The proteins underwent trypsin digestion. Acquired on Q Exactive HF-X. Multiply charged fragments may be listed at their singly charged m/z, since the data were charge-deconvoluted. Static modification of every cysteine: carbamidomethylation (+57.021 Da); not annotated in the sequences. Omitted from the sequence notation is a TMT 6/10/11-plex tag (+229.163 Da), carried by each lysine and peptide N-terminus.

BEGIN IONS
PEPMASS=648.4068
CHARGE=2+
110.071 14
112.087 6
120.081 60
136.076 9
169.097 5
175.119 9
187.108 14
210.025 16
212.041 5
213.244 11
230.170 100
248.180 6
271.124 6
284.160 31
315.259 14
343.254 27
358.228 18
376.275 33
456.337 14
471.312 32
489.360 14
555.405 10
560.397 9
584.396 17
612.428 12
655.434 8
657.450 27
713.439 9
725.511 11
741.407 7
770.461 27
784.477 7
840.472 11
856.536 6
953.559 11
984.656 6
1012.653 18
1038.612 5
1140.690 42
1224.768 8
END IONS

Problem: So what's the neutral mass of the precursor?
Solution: With 1.00728 as the proton mass, (m/z − 1.00728) × 2 = 1294.799 Da.

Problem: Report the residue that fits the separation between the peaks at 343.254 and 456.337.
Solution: The gap comes to 113.083. The residue that fits is leucine or isoleucine (L/I), residue mass 113.084.

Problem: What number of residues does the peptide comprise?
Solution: It has 10 residues.

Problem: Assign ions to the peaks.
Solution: y2 (187.108); y3 (284.160); y7 (741.407); y8 (840.472); y9 (953.559); b1 (343.254); b2 (456.337); b3 (555.405); b4 (612.428); b5 (725.511); b7 (1012.653); y2-H2O (169.097); a1 (315.259); a7 (984.656); immonium R-NH3 (112.087); tag ion (230.170)

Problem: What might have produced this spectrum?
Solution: LIVGLMRPPA (very high, 99%)